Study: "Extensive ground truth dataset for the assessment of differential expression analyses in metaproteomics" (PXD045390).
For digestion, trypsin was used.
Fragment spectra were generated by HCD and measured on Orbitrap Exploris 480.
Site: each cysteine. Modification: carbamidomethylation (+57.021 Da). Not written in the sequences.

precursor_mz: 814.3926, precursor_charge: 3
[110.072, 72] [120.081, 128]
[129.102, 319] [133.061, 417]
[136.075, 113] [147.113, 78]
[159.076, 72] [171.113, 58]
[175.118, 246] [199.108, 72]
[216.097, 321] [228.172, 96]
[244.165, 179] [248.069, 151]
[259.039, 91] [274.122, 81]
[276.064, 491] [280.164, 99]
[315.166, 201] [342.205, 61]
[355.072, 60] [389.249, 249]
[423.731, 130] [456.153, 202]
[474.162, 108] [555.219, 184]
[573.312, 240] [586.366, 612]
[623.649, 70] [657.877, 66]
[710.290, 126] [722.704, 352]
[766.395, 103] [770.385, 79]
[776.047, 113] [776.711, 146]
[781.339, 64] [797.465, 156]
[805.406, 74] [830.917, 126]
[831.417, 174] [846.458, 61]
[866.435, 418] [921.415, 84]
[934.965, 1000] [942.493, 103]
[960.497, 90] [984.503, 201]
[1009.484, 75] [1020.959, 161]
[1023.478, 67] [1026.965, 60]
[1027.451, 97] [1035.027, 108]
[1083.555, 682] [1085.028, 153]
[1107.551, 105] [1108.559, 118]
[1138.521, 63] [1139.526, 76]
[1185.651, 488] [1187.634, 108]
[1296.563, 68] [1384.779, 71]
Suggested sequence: DCPTVHAETLGDAIDRWDITR
Match probability: 0.99
PTMs: only the fixed ones; Molecular formula: C103H161N31O36S; Calculated monoisotopic mass: 2440.1441 Da; Mass error: +4.8 ppm; Share of listed intensity explained: 52%; Neutral mass: 2440.156 Da
Fragment ions:
110.072  immonium H
171.113  internal LG
175.118  y1
199.108  internal PT
248.069  a2
276.064  b2
389.249  y3
423.731  y6^2+
456.153  b4-H2O
474.162  b4
555.219  b5-H2O
573.312  y9^2+
710.290  b6
722.704  y19^3+
766.395  y13^2+
776.047  y20^3+
781.339  b7
830.917  y14^2+
831.417  y14^2+ isotope
846.458  y6
866.435  y15^2+
934.965  y16^2+
984.503  y17^2+
1026.965  b18^2+
1035.027  y18^2+
1083.555  y19^2+
1296.563  b12